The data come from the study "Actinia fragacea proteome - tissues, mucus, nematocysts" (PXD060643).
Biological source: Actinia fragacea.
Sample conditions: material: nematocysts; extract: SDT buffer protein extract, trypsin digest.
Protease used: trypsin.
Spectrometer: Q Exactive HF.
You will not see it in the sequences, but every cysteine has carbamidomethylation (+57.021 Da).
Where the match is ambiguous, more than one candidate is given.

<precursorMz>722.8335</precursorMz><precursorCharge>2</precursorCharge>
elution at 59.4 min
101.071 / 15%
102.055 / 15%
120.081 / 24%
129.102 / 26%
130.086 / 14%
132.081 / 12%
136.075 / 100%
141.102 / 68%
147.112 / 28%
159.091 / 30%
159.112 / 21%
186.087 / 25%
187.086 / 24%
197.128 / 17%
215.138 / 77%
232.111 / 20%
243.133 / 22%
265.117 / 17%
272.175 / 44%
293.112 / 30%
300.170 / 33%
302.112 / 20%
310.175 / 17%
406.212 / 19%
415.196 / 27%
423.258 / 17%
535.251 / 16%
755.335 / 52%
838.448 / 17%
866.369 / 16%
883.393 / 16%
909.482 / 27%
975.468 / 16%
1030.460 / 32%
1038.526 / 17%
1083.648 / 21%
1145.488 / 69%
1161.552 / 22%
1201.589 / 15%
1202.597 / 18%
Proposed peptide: LWDFQGYECVK, probability 99%
PTMs: only the fixed ones
Theoretical neutral mass: 1443.6493 Da
Bonds covered: 7 of 10
Order not fixed by the main ion series: L1-W2, G6-Y7, C9-V10
Peaks accounted for: 101.071 is imm Q, 102.055 is imm E, 120.081 is imm F, 129.102 is y(1)-H2O, 130.086 is y(1)-NH3, 136.075 is imm Y, 147.112 is y(1), 159.091 is imm W, 186.087 is QG internal, 265.117 is YE-CO internal, 272.175 is a(2), 293.112 is YE internal, 300.170 is b(2), 302.112 is WD internal, 406.212 is y(3), 415.196 is b(3), 535.251 is y(4), 755.335 is y(6), 866.369 is y(7)-NH3, 883.393 is y(7), 1030.460 is y(8), 1145.488 is y(9)